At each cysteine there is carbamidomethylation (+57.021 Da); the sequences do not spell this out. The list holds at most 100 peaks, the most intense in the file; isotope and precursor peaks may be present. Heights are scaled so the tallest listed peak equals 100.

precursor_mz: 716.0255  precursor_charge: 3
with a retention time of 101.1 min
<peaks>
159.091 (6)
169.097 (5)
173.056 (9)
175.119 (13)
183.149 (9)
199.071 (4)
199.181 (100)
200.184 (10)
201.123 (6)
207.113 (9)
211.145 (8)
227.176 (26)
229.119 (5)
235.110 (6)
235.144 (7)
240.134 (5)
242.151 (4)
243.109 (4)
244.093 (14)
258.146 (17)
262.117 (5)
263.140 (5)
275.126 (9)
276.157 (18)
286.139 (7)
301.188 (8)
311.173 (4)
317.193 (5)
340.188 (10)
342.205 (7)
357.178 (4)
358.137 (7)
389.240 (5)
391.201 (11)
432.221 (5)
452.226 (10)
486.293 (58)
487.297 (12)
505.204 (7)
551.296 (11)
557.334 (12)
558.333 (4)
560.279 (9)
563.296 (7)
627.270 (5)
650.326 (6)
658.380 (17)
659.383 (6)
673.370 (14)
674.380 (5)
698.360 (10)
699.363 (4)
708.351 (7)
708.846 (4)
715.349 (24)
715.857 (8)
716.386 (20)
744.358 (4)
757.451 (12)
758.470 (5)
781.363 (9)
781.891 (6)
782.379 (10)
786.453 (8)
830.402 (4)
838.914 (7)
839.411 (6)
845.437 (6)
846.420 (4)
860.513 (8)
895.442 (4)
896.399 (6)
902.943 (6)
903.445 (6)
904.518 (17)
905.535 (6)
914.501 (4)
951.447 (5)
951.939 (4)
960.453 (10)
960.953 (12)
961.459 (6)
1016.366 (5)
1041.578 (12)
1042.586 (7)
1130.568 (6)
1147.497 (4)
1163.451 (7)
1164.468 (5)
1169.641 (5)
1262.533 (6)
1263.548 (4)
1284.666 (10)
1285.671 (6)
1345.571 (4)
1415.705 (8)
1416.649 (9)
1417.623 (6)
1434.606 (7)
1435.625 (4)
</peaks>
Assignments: 276.157 y2+ +EK; 389.240 y3+ +L; 486.293 y4+ +P; 557.334 y5+ +A; 658.380 y6+ +T; 757.451 y7+ +V; 904.518 y8+ +F; 1041.578 y9+ +H; 1169.641 y10+ +Q; 1284.666 y11+ +D; 1415.705 y12+ +M; 708.351 y12++; 781.891 y13++ +F; 838.914 y14++ +N; 902.943 y16++ +GA; 960.453 y17++ +D; 227.176 b2+ +LL; 342.205 b3+ +D; 258.146 y2-H2O+; 830.402 y14-NH3++; 951.447 y17-H2O++; 199.181 a2+; 169.097 internal AP; 173.056 internal DG; 183.149 internal PL-CO; 201.123 internal VT; 211.145 internal PL; 229.119 internal LD; 243.109 internal GAN; 244.093 internal DQ; 286.139 internal LDG; 340.188 internal PLE; 357.178 internal LDGA; 358.137 internal DGAN; 200.184 a2+ M+1; 487.297 y4+ M+1; 558.333 y5+ M+1; 659.383 y6+ M+1; 708.846 y12++ M+1; 839.411 y14++ M+1; 903.445 y16++ M+1; 960.953 y17++ M+1; 961.459 y17++ M+2; 1042.586 y9+ M+1; 1285.671 y11+ M+1
First choice: LLDGANFMDQHFVTAPLEK
Estimated probability: 99%
Modified residues: none
Intensity explained: 58%
Bond coverage: 15 of 18
Stretches of unproven order: G4-A5, E18-K19

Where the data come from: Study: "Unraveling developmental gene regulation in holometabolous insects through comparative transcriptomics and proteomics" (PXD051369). The biological source of the sample is Bombyx mori. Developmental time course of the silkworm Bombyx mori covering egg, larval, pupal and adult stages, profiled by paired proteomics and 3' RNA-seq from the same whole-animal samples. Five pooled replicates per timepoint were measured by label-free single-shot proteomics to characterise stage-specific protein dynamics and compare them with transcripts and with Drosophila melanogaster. Conditions of this sample: material: whole animal; time: egg, freshly laid (white); stage: egg. The proteins were cleaved with trypsin. Fragment spectra were generated by HCD and measured on Orbitrap Exploris 480.